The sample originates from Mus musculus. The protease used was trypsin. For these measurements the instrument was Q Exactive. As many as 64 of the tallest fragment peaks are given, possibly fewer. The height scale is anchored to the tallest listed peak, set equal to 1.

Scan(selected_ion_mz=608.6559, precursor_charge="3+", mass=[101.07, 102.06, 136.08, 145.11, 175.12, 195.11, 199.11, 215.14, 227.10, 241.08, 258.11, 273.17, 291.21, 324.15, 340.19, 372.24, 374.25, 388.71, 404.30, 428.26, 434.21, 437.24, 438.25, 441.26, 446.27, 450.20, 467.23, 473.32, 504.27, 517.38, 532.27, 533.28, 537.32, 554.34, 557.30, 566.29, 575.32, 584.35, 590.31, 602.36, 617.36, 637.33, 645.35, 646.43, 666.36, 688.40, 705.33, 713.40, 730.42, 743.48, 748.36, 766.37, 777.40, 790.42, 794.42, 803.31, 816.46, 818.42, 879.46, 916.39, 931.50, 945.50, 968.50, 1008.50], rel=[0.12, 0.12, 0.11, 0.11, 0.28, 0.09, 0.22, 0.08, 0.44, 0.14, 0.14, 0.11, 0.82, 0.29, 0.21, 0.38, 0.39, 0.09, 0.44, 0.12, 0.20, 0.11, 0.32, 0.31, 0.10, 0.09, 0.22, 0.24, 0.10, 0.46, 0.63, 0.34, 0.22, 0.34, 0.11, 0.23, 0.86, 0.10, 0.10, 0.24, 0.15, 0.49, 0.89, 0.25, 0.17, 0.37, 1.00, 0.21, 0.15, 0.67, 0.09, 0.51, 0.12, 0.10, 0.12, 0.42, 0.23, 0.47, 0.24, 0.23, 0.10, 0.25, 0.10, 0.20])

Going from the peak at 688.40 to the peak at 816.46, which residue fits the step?
The gap is 128.06, which matches glutamine (Q), residue mass 128.06.

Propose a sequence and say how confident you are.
{"(itraq4)-SLTELQELEAVYER": "high"}

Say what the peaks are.
101.07 imm. Q; 102.06 imm. E; 136.08 imm. Y; 145.11 cleaved tag; 175.12 y_1; 428.26 b_3-H2O; 446.27 b_3; 450.20 y_3-NH3; 467.23 y_3; 557.30 b_4-H2O; 566.29 y_4; 575.32 b_4; 637.33 y_5; 688.40 b_5; 748.36 y_6-H2O; 766.37 y_6; 816.46 b_6; 879.46 y_7; 945.50 b_7; 1008.50 y_8

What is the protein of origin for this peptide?
Conserved oligomeric Golgi complex subunit 4 (Cog4, Q8R1U1), residues 35 to 48.

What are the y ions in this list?
y1, y3, y4, y5, y6, y7 and y8.

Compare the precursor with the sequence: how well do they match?
Referenced to the computed m/z of 608.6551, the error is +1.3 ppm.